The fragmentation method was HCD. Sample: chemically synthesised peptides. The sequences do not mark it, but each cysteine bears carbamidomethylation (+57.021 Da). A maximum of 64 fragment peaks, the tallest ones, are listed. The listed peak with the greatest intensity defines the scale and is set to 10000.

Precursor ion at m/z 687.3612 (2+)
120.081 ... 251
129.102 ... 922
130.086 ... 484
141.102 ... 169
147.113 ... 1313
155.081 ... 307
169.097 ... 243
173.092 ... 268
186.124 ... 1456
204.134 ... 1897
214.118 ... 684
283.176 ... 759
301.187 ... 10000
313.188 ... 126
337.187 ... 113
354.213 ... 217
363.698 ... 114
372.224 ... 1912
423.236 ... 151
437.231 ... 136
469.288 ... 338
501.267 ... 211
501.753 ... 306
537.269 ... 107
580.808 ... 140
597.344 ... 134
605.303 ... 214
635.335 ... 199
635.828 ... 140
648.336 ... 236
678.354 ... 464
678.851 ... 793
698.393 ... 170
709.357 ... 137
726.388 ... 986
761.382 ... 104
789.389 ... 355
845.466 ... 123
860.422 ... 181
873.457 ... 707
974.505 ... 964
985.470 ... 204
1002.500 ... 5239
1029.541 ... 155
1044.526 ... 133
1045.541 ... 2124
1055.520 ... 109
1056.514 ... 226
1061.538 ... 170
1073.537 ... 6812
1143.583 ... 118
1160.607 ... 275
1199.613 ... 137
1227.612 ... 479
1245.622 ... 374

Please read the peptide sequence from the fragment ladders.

With m/z 687.3612 and charge 2+, the precursor has a neutral mass of 1372.708 Da.

y ions, from the C-terminus, starting at water plus a proton (19.018):
y1 147.113: +128.095 = K
y2 204.134: +57.021 = G
y3 301.187: +97.053 = P
y4 372.224: +71.037 = A
y5 501.267: +129.043 = E
y6 648.336: +147.069 = F
y? 1061.538: +413.202 = an unread stretch
y? 1160.607: +99.069 = V
Last y ion to whole peptide (MH+): 213.11 = a gap that may be G + R, or N + V (this step gives no order)

Start at 1.007 (a proton) and follow the b series from the N-terminus:
b2 214.118: +213.111 = a gap that may be G + R, or N + V (this step gives no order)
b3 313.188: +99.070 = V
b4 469.288: +156.100 = R
b5 597.344: +128.056 = Q
b6 726.388: +129.044 = E
b7 873.457: +147.069 = F
b8 1002.500: +129.043 = E
b9 1073.537: +71.037 = A
b11 1227.612: +154.075 = a gap that may be G + P (this step gives no order)
From the last b ion up to MH+ less water: 128.09 = K

These singly charged ions give only part of the sequence: (213.111 Da)VRQEFEAPGK.

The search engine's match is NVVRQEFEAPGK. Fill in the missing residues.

NV accounts for the 213.111 gap (calc. 213.111).
Its calculated mass is 1372.710 Da, and the precursor gives 1372.708.

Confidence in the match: 0.99
Matched peaks: 120.08 (immonium F), 129.10 (y1-H2O+), 130.09 (y1-NH3+), 141.10 (AP-CO internal), 147.11 (y1+), 155.08 (PG internal), 169.10 (AP internal), 186.12 (a2+), 204.13 (y2+), 214.12 (b2+), 283.18 (y3-H2O+), 301.19 (y3+), 313.19 (b3+), 354.21 (y4-H2O+), 363.70 (b6++), 372.22 (y4+), 437.23 (b7++), 469.29 (b4+), 501.27 (y5+), 501.75 (b8++), 537.27 (b9++), 580.81 (y10++), 597.34 (b5+), 605.30 (b11-H2O++), 648.34 (y6+), 678.35 (precursor-H2O++), 678.85 (precursor-NH3++), 698.39 (a6+), 709.36 (b6-NH3+), 726.39 (b6+), 845.47 (a7+), 873.46 (b7+), 974.51 (a8+), 985.47 (b8-NH3+), 1002.50 (b8+), 1045.54 (a9+), 1055.52 (b9-H2O+), 1056.51 (b9-NH3+), 1061.54 (y9+), 1073.54 (b9+), 1143.58 (y10-NH3+), 1160.61 (y10+), 1199.61 (a11+), 1227.61 (b11+)